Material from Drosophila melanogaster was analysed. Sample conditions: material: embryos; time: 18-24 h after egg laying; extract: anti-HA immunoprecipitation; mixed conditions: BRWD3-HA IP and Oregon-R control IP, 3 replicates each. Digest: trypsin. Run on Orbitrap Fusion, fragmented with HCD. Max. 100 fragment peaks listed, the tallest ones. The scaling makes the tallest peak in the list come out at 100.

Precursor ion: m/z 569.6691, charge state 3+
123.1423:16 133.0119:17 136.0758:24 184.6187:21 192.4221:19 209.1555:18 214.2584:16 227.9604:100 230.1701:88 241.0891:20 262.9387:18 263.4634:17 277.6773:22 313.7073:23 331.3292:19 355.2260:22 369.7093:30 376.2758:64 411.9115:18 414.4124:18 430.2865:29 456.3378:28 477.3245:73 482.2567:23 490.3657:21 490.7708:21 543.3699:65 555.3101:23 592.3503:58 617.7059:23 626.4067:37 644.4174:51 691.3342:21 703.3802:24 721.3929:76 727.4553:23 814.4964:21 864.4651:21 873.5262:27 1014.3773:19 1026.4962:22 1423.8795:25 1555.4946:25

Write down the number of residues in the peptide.
The peptide has 11 residues.

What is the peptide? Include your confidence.
[+229.1629]-ISLTTQLEDTK[+229.1629]
Probability correct: 0.99

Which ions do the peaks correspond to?
intact tag = 230.17, y4 = 721.39, y2 = 477.32, b3 = 543.37, y1 = 376.28, y3 = 592.35, b4 = 644.42, b4-H2O = 626.41, b2 = 430.29, b6 = 873.53, y4-H2O = 703.38, b5-H2O = 727.46